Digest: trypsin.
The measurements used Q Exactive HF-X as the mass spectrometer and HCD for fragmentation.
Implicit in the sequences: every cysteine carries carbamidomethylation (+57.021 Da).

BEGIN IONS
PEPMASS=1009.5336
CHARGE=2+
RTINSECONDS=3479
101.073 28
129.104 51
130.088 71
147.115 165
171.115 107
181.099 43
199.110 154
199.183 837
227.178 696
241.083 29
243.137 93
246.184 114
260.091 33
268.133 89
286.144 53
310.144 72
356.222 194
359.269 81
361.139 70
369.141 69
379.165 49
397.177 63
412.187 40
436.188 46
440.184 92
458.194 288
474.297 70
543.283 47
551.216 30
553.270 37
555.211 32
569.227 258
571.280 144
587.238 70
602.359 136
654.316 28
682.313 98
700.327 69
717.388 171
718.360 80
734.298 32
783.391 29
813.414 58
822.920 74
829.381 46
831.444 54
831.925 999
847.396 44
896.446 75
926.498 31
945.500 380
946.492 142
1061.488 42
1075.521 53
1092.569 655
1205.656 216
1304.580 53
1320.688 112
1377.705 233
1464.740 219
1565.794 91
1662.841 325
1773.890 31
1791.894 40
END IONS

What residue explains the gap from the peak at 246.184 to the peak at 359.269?
The spacing comes out at 113.085. That corresponds to leucine or isoleucine (L/I), residue mass 113.084.

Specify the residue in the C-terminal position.
Lysine, i.e. K.

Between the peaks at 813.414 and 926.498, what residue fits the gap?
The gap comes to 113.084. The residue that fits is leucine or isoleucine (L/I), residue mass 113.084.

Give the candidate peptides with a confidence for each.
LIEPTSGDIFLDDQDLVK, probability 99%

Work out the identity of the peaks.
y15++: 831.925
a2+: 199.183
b2+: 227.178
y9+: 1092.569
y8+: 945.500
y15+: 1662.841
int(PTSGD): 458.194
y12+: 1377.705
y13+: 1464.740
y10+: 1205.656
b3+: 356.222
y6+: 717.388
y1+: 147.115
int(PT): 199.110
int(PTSGDI): 571.280
y5+: 602.359
y2+: 246.184
y11+: 1320.688
int(PT-CO): 171.115
int(IE): 243.137
y14+: 1565.794
int(PTS-H2O): 268.133
y3+: 359.269
y16++: 896.446
y15-H2O++: 822.920
y1-NH3+: 130.088
int(TSGD): 361.139
y4+: 474.297
b8+: 813.414
int(PTS): 286.144
y1-H2O+: 129.104
int(PT-H2O): 181.099
y16+: 1791.894
int(SGD): 260.091
b9+: 926.498
y16-H2O+: 1773.890
y14++: 783.391
immonium Q: 101.073

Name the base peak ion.
That peak, m/z 831.925, is y15++: the last 15 residues (PTSGDIFLDDQDLVK), charge 2+.

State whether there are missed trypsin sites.
No.

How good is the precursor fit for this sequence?
Since the calculated m/z is 1009.5201, the error works out to +13.4 ppm.